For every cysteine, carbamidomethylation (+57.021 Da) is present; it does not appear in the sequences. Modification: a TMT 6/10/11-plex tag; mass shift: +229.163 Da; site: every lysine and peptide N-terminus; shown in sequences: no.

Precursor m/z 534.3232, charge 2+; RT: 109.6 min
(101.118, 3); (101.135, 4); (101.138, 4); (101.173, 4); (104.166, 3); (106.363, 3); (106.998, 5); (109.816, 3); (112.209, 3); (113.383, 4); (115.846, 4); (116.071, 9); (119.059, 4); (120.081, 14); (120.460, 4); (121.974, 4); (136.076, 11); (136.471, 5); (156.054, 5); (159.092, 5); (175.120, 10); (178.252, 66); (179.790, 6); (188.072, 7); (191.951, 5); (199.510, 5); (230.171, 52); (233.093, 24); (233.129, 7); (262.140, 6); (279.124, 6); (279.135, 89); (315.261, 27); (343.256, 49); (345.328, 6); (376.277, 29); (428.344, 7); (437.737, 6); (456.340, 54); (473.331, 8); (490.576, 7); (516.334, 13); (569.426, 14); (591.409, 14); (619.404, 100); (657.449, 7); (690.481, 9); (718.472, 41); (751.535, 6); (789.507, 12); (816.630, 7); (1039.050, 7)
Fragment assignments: [(279.135, "y2 +PY"), (343.256, "b1 +I"), (456.340, "b2 +I"), (619.404, "b3 +Y"), (718.472, "b4 +V"), (789.507, "b5 +A"), (315.261, "a1"), (428.344, "a2"), (591.409, "a3"), (690.481, "a4"), (136.076, "Imm-Y"), (230.171, "whole tag")]
Interpretation: IIYVAPY
Posterior probability: 0.90
Alternative assignments: none found
Chemical formula: C51[13C]4H83N8[15N]O12
Monoisotopic mass: 1066.6266 Da
Precursor error: +4.9 ppm
Explained intensity: 58%
Backbone bonds with an ion: 5 of 6
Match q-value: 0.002
Protein: CRISPR-associated helicase Cas3 (Dhaf_3933, B8FSG0)
Protein positions: 308-314
Protein's organism: Desulfitobacterium hafniense
Neutral mass: 1066.632 Da
Peptide ends: one end was not made by the enzyme
Stretches of unproven order: P6-Y7

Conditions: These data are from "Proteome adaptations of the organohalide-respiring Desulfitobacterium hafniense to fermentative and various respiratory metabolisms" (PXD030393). Species: Desulfitobacterium hafniense DCB-2. Experimental condition: strain: DCB-2; material: cells; extract: OFF-Gel peptide fraction; fraction: 06. Proteolysis: trypsin. Run on Orbitrap Fusion Lumos, fragmented with HCD.